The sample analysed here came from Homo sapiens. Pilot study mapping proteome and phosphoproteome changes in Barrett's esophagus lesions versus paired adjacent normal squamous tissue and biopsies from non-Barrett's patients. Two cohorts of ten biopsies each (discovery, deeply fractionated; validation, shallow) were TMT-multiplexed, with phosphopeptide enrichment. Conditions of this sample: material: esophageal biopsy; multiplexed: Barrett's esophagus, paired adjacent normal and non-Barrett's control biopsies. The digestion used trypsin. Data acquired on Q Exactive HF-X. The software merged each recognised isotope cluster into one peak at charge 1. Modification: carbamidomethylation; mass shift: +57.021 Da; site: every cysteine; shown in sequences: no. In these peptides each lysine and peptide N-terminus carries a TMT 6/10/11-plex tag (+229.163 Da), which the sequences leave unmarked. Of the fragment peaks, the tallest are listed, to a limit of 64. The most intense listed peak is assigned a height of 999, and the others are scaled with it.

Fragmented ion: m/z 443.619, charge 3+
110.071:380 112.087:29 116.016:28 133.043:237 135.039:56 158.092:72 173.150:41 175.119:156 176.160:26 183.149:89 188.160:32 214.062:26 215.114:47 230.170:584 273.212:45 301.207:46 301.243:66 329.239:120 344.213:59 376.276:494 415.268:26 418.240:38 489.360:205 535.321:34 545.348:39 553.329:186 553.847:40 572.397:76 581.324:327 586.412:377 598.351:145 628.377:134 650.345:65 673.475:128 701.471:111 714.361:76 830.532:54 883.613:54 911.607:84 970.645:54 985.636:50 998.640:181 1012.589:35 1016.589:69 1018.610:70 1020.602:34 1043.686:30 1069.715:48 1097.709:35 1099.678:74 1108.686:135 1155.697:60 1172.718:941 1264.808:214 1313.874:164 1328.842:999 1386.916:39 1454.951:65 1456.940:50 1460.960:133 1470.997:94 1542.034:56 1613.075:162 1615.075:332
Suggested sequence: NKPLSVGR
Estimated confidence: 90%
Other contenders: n/a
Modified residues: only the fixed ones
Calculated mass: 1327.8342 Da
Matched intensity: 32%
Cleavages seen: 6 of 7
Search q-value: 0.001
Protein: Integrin beta-6 (ITGB6, P18564)
Taxon: Homo sapiens
Precursor neutral mass: 1327.835 Da
Assigned peaks: immonium R-NH3 (112.087) | y1-NH3 (158.092) | y1 (175.119) | y2-NH3 (215.114) | tag ion (230.170) | b1 (344.213) | y4 (418.240) | y6 (628.377) | a2 (673.475) | b2 (701.471) | a4 (883.613) | b4 (911.607) | a5 (970.645) | y7 (985.636) | b5 (998.640) | a6 (1069.715) | b6 (1097.709) | precursor (1328.842)